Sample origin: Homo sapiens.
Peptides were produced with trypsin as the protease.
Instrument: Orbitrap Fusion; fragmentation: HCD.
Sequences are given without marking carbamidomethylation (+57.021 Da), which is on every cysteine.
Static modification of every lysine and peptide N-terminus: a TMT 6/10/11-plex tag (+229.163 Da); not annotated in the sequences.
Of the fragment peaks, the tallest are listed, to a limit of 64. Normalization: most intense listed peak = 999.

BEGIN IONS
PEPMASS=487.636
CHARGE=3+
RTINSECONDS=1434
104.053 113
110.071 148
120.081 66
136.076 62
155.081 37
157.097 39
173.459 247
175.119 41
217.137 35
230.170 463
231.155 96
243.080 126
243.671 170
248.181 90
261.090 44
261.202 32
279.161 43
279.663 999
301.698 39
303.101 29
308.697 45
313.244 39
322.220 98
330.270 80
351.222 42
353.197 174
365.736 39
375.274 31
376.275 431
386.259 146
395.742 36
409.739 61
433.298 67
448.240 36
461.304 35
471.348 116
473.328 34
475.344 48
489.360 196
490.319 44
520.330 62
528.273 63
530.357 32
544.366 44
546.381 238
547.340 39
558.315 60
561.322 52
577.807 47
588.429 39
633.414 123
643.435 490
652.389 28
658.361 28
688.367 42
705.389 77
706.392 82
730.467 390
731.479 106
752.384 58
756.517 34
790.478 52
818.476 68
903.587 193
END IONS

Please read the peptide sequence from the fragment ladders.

Precursor at m/z 487.636 and 3+, hence neutral mass 1459.886 Da.

y ions in order from the C-terminus, measured from water plus a proton (19.018):
y1 376.275: +357.257 = K(+229.16)
y2 489.360: +113.085 = L/I
y3 546.381: +57.021 = G
y4 643.435: +97.054 = P
y5 756.517: +113.082 = L/I
y6 903.587: +147.070 = F
Step from the last y ion to MH+: 557.31 = unidentified residues

Beginning at a proton (1.007), read the b ions from the N-terminus:
b? 558.315: +557.308 = unidentified residues
b? 705.389: +147.074 = F
b? 818.476: +113.087 = L/I

Partial sequence: <gap 557.308>FLPGLK. Each L may be isoleucine.

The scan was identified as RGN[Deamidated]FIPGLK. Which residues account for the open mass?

557.308: [TMT6plex]-RGN[Deamidated], 557.312 by calculation
Whole peptide: calculated 1459.892 Da, measured 1459.886.

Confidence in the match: 98%
Interpreted peaks:
- 120.081: Imm-F
- 155.081: int(PG)
- 230.170: tag ion
- 279.663: b(3)++
- 322.220: y(4)++
- 353.197: b(4)++
- 376.275: y(1)
- 409.739: b(5)++
- 471.348: y(2)-H2O
- 489.360: y(2)
- 546.381: y(3)
- 558.315: b(3)
- 643.435: y(4)
- 688.367: b(4)-NH3
- 705.389: b(4)
- 756.517: y(5)
- 790.478: a(5)
- 818.476: b(5)
- 903.587: y(6)